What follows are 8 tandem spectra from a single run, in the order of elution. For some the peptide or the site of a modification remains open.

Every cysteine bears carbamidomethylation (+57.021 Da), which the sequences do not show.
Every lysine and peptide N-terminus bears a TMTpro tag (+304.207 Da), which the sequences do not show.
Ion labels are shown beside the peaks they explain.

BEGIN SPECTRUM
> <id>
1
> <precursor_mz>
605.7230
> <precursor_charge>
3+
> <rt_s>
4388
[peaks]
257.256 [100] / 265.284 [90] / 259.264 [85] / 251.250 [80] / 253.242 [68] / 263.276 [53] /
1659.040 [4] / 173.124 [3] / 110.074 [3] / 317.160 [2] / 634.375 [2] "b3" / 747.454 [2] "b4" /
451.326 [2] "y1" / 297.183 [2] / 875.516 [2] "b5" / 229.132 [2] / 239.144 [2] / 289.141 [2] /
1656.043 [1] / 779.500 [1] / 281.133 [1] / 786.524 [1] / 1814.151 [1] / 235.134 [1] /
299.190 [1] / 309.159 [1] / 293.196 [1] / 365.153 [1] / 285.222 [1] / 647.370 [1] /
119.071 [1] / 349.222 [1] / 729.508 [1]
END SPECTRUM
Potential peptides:
#1 TVELQGKK, medium, 70%

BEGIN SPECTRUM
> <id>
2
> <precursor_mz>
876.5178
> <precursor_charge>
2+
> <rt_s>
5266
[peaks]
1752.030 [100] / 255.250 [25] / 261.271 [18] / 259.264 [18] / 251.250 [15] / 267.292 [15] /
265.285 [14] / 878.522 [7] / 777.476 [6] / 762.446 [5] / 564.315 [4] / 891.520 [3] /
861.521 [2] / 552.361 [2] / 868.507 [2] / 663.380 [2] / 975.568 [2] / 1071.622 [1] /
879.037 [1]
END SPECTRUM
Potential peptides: unidentified

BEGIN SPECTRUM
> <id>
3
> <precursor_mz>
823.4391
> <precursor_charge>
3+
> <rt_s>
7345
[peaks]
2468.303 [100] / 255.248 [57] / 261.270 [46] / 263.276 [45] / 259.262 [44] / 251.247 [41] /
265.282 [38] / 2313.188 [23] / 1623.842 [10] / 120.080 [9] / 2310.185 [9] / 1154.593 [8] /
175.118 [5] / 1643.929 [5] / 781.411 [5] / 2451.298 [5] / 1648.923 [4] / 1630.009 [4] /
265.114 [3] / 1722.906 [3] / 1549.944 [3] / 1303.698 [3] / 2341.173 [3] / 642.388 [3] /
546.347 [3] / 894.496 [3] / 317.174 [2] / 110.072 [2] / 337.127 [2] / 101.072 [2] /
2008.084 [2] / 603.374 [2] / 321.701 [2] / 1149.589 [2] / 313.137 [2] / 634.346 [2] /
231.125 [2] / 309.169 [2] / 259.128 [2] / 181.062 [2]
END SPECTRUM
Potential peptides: unknown

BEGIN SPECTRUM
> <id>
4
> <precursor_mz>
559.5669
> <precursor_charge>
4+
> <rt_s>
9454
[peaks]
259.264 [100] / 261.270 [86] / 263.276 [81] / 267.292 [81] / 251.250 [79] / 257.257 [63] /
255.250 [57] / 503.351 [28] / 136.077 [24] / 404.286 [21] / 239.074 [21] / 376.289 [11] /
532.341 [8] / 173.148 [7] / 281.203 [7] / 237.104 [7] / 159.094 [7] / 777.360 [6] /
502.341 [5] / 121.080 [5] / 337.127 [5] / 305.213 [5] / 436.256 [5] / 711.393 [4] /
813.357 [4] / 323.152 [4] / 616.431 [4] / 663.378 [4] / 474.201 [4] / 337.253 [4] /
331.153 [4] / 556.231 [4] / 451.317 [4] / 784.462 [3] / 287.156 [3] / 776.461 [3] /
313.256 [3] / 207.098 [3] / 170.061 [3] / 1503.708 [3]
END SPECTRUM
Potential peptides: no reliable match

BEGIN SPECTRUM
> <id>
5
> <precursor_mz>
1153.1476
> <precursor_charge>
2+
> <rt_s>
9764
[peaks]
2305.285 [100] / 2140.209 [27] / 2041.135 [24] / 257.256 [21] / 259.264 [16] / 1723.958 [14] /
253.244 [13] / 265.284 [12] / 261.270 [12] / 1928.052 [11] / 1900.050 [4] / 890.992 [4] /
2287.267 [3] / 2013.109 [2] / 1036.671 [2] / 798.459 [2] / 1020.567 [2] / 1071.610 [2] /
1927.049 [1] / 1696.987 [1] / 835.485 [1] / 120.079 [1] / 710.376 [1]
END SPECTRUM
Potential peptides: no confident match

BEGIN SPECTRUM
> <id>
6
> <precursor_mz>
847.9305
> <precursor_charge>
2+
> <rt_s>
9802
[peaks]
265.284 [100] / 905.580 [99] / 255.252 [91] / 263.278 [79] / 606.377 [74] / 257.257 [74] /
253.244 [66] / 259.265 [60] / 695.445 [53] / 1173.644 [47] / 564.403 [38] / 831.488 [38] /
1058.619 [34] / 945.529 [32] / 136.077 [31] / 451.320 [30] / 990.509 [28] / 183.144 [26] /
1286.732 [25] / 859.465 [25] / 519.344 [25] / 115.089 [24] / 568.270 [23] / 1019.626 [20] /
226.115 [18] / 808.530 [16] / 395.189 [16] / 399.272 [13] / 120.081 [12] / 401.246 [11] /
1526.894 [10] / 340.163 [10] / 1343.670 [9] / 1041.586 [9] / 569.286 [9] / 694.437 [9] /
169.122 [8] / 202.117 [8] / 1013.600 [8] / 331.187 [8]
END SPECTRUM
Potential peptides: no confident match

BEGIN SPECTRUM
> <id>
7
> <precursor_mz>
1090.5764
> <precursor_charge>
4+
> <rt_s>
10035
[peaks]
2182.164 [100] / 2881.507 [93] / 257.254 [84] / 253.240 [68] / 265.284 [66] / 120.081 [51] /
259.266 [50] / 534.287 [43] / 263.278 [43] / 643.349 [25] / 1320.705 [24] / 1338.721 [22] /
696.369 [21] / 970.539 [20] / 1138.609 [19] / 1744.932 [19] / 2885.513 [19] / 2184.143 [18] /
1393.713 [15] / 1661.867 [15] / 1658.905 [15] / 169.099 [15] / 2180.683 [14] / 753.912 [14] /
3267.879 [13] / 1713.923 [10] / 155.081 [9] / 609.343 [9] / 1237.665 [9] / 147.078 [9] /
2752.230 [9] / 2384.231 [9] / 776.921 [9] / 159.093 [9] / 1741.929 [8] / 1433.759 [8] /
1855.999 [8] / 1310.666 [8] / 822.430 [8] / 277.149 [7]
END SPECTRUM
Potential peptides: unidentified

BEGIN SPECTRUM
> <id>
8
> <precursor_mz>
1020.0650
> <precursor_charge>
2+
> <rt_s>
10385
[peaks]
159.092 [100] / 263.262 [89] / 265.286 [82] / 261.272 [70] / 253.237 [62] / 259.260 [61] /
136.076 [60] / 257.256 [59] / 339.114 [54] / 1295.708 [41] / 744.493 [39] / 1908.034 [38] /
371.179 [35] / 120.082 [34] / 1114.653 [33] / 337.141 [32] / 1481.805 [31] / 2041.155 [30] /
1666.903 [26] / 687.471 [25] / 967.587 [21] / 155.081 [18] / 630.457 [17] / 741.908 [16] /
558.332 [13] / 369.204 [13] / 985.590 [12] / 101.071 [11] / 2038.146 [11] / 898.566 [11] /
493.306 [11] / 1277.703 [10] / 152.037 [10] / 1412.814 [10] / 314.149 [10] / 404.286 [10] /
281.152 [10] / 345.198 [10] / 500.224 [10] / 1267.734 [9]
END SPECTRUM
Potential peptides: unknown

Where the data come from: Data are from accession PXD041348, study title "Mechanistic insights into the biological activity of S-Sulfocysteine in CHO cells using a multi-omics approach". Organism of origin: Cricetulus griseus. Recorded for this sample: run type: fraction series; strain: CHO-K1 GS; material: cells; extract: tryptic peptides, high pH reversed-phase fraction; fraction: fraction 4. Digest: trypsin. Measured on timsTOF Pro.